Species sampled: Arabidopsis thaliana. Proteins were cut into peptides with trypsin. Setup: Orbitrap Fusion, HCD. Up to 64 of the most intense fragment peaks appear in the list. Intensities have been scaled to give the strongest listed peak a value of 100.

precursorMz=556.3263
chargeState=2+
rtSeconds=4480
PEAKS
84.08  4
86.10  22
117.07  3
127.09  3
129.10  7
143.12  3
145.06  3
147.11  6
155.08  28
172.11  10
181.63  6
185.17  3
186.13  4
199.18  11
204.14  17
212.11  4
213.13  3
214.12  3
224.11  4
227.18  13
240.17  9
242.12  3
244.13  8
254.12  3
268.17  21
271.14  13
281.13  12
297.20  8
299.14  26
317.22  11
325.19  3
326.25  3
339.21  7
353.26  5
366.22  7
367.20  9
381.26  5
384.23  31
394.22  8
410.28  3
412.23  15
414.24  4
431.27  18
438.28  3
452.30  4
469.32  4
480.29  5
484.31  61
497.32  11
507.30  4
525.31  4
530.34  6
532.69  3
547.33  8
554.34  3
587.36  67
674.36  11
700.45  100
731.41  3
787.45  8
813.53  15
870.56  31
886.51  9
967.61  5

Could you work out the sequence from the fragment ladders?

Precursor at m/z 556.3263 and 2+, hence neutral mass 1110.638 Da.

y ladder, read from the C-terminal end, beginning with water plus a proton (19.018):
y1 147.11: +128.09 = K
y2 204.14: +57.03 = G
y3 317.22: +113.08 = L/I
y4 431.27: +114.05 = N
y5 530.34: +99.07 = V
y6 587.36: +57.02 = G
y7 700.45: +113.09 = L/I
y8 813.53: +113.08 = L/I
y9 870.56: +57.03 = G
y10 967.61: +97.05 = P
The whole peptide (MH+) lies 144.04 above the last y ion, matching a gap (could be G + S, in either order)

Take a proton (1.007) as the start and read the b series from the N-terminus:
b2 145.06: +144.05 = a gap (could be G + S, in either order)
b3 242.12: +97.06 = P
b4 299.14: +57.02 = G
b5 412.23: +113.09 = L/I
b6 525.31: +113.08 = L/I

Sequence with mass gaps: [gap 144.05]PGLLGVNLGK. Any L could be I.

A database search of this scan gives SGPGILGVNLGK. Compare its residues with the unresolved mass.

144.05: SG, 144.053 by calculation
Whole peptide: calculated 1110.640 Da, measured 1110.638.

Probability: 0.99
Ion assignments:
y1	147.11
y2	204.14
y3	317.22
y4	431.27
y5	530.34
y6	587.36
y7	700.45
y8	813.53
y9	870.56
y10	967.61
y10(2+)	484.31
b2	145.06
b3	242.12
b4	299.14
b5	412.23
b6	525.31
y1-H2O	129.10
y2-H2O	186.13
y4-NH3	414.24
b3-H2O	224.11
b4-H2O	281.13
b5-H2O	394.22
b6-H2O	507.30
a2	117.07
a3	214.12
a4	271.14
a5	384.23
a6	497.32
parent-H2O(2+)	547.33
internal-GP-CO	127.09
internal-GP	155.08
internal-GPG	212.11
internal-PGI	268.17
internal-GPGI	325.19
internal-PGIL	381.26
internal-PGILG	438.28
Imm-K-NH3	84.08
Imm-L/I	86.10
Looks chimeric with: ILVLGLDNAGK [z=2] - b2 227.18, b3 326.25, y7 674.36, y8 787.45, y9 886.51